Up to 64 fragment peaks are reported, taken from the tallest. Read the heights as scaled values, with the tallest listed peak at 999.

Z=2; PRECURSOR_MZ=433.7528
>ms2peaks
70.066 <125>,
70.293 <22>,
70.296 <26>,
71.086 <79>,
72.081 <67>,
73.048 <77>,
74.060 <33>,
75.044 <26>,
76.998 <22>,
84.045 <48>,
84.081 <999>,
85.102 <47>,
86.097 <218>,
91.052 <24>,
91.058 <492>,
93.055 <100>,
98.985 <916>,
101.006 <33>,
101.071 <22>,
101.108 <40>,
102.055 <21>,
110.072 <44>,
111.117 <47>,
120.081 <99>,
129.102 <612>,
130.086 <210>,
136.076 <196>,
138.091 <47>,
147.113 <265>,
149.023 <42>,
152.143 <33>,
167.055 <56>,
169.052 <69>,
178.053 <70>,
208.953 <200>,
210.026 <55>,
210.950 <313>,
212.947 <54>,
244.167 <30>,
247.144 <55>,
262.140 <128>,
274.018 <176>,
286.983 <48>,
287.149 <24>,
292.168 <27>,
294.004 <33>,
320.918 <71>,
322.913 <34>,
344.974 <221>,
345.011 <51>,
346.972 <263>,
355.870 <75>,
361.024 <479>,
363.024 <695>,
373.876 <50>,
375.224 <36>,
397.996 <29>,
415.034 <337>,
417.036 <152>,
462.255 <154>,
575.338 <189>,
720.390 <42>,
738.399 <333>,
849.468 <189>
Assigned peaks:
y1 147.113
y2 262.140
y3 375.224
y4 462.255
y5 575.338
y6 738.399
b2 292.168
b6 720.390
y1-H2O 129.102
y1-NH3 130.086
a1 101.108
imm(K-NH3) 84.081
imm(L/I) 86.097
imm(Y) 136.076
Candidate: KYLSLDK
Posterior probability: 0.99
Competing matches: -
Theoretical neutral mass: 865.4909 Da
Precursor mass error: +0.1 ppm
Share of listed intensity explained: 35%
Bonds covered: 6 of 6
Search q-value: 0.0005
Neutral mass: 865.491 Da

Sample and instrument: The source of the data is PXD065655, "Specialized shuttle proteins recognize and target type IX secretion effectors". Derived from Flavobacterium johnsoniae. The sample: strain: CJ1827 (streptomycin-resistant derivative of ATCC 17061); material: cell lysate; medium: Casitone Yeast Extract (CYE); extract: anti-GFP co-immunoprecipitation after DSSO cross-linking. The proteins underwent trypsin digestion. Data acquired on Q Exactive Plus. Multiply charged fragments may be listed at their singly charged m/z, since the data were charge-deconvoluted.